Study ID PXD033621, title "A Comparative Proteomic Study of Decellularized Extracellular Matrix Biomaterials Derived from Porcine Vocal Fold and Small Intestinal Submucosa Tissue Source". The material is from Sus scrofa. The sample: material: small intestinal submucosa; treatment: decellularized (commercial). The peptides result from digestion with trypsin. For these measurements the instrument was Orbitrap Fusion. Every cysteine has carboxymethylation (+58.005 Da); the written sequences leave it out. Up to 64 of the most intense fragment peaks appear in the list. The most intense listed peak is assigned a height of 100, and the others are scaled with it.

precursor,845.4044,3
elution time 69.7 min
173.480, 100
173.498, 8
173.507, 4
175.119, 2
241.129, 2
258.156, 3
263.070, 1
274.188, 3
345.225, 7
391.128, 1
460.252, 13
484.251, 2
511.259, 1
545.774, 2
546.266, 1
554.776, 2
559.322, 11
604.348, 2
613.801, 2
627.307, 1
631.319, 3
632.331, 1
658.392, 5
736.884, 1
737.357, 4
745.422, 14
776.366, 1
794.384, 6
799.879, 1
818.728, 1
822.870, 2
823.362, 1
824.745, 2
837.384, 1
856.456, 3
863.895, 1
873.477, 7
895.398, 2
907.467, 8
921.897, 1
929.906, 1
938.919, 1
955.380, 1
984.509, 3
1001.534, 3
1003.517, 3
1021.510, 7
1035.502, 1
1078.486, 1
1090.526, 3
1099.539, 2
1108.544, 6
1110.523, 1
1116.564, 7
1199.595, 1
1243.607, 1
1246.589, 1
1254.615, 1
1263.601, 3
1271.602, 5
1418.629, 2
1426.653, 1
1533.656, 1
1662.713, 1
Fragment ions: {"175.119": "y1", "274.188": "y2", "345.225": "y3", "460.252": "y4", "559.322": "y5", "658.392": "y6", "745.422": "y7", "873.477": "y8", "1001.534": "y9", "1116.564": "y10", "1263.601": "y11", "1426.653": "y12", "258.156": "b2", "484.251": "b4", "631.319": "b5", "794.384": "b6", "907.467": "b7", "1021.510": "b8", "511.259": "b8²⁺", "1108.544": "b9", "554.776": "b9²⁺", "1271.602": "b10", "1418.629": "b11", "1533.656": "b12", "895.398": "b14²⁺", "938.919": "b15²⁺", "856.456": "y8-NH3", "984.509": "y9-NH3", "1099.539": "y10-NH3", "1199.595": "y11-CH4SO", "241.129": "b2-NH3", "776.366": "b6-H2O", "1090.526": "b9-H2O", "545.774": "b9-H2O²⁺", "546.266": "b9-NH3²⁺", "627.307": "b10-H2O²⁺", "929.906": "b15-H2O²⁺", "1243.607": "a10", "263.070": "internal M(+15.99)D", "391.128": "internal M(+15.99)DQ"}
Candidate sequences: {"TRPEFYLNSYM(+15.99)DQQSVVN(+0.98)AVR": "very strong"}
Modifications: oxidation on M11 and deamidation on N18; Error: +0.2 ppm; Share of listed intensity explained: 51%; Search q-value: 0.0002; Measured neutral mass: 2533.191 Da; Order not shown by the fragments: T1-R2, P3-E4